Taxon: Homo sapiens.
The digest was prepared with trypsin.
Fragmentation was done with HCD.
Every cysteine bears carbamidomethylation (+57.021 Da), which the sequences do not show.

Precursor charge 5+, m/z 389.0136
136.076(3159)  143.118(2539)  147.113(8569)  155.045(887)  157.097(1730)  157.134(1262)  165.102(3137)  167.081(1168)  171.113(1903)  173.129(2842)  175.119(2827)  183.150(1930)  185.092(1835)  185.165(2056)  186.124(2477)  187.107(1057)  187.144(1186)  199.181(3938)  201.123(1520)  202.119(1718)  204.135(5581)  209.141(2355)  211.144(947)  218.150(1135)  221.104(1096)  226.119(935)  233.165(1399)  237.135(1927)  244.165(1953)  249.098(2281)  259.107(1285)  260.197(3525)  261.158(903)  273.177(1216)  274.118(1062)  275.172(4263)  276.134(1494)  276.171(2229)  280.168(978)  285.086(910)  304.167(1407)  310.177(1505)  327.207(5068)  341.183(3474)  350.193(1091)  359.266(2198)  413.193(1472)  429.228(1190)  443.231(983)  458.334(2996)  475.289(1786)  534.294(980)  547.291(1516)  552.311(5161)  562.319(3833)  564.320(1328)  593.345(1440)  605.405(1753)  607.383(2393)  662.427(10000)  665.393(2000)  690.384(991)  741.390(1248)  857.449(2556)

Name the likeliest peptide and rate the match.
FKPSLFQHVGTHSSLAGK
Estimated probability: 99%

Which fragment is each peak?
147.113,y1
186.124,y2-H2O
187.107,y2-NH3
204.135,y2
275.172,y3
276.171,b2
350.193,y7++
413.193,int FQH
429.228,y9++
443.231,b4-NH3
475.289,y5
547.291,y11++
562.319,y6
741.390,y14++
857.449,y9

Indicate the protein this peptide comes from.
Alpha-1,3-mannosyl-glycoprotein 4-beta-N-acetylglucosaminyltransferase B (MGAT4B, Q9UQ53), residues 361 to 378.

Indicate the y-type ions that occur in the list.
y1, y2, y3, y5, y6, y7, y9, y11 and y14.

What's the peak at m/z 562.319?
m/z 562.319 is y6: the last 6 residues (SSLAGK), charge 1+.